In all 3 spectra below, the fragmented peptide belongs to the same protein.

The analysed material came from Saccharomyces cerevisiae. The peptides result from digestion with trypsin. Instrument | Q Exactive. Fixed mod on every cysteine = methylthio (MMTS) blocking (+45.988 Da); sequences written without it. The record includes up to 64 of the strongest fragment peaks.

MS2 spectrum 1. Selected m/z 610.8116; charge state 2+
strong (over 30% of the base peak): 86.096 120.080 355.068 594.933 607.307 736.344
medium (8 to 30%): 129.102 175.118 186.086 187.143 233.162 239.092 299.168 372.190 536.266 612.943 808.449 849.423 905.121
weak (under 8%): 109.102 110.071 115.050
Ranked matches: {"[Gln->pyro-Glu]-QIFLEACIVR": "firm"}
Identified fragments:
86.096,imm. L/I
120.080,imm. F
736.344,y6
607.307,y5
175.118,y1
536.266,y4
849.423,y7
372.190,b3

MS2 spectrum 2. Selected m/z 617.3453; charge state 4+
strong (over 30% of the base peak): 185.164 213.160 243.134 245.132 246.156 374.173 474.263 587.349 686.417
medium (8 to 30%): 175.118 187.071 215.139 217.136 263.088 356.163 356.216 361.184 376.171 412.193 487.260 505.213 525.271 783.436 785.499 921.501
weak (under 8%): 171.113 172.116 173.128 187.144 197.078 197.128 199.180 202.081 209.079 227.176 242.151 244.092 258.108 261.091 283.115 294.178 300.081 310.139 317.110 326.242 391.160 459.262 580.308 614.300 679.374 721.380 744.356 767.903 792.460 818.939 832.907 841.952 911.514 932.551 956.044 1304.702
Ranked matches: {"VLITDHIEKLENEFVVLLDAR": "firm"}
Identified fragments:
246.156,y2
686.417,y6
474.263,y4
587.349,y5
185.164,a2
243.134,int(IE)
213.160,b2
361.184,y3
187.071,int(DA)
175.118,y1
215.139,int(IT)
921.501,b8
679.374,b6
932.551,y8
187.144,int(IT-CO)
792.460,b7
199.180,int(LI-CO)
391.160,int(NEF)
767.903,b13++
227.176,int(LI)
326.242,b3
294.178,y5++
197.128,int(IT-H2O)
244.092,int(EN)

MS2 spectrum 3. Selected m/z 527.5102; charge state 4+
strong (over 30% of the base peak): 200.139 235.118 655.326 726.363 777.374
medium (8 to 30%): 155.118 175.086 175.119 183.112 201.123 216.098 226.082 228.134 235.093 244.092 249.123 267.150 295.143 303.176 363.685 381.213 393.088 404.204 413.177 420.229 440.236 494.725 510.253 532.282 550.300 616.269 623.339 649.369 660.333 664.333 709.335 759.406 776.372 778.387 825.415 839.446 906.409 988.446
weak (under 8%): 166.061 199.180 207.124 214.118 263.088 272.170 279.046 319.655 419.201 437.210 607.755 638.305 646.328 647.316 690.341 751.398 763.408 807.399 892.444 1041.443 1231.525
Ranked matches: {"NLPHTTLVNECIAQSHQR": "firm"}
Identified fragments:
726.363,y6
200.139,a2
655.326,y5
235.118,int(PH)
988.446,y8
839.446,y7
244.092,int(NE)
759.406,b7-H2O
175.119,y1
363.685,y6++
440.236,y3
303.176,y2
235.093,int(CI-CO)
393.088,int(NEC)
709.335,y6-NH3
494.725,y8++
226.082,int(NE-H2O)
649.369,int(PHTTLV)
550.300,int(PHTTL)
616.269,y10++
228.134,b2
216.098,int(QS)
420.229,y7++
664.333,b6
646.328,b6-H2O
214.118,int(VN)
263.088,int(CI)
207.124,int(PH-CO)
279.046,int(EC)
1231.525,y10
437.210,int(PHTT)
607.755,y10-NH3++
319.655,y5-NH3++
647.316,b6-NH3
638.305,y5-NH3

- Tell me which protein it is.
  Cell division control protein 53 (CDC53, Q12018).

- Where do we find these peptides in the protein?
  VLITDHIEKLENEFVVLLDAR (286-306), QIFLEACIVR (748-757), NLPHTTLVNECIAQSHQR (764-781).

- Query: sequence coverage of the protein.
  Of the 815 residues in the protein, the peptides cover 49, or 6%.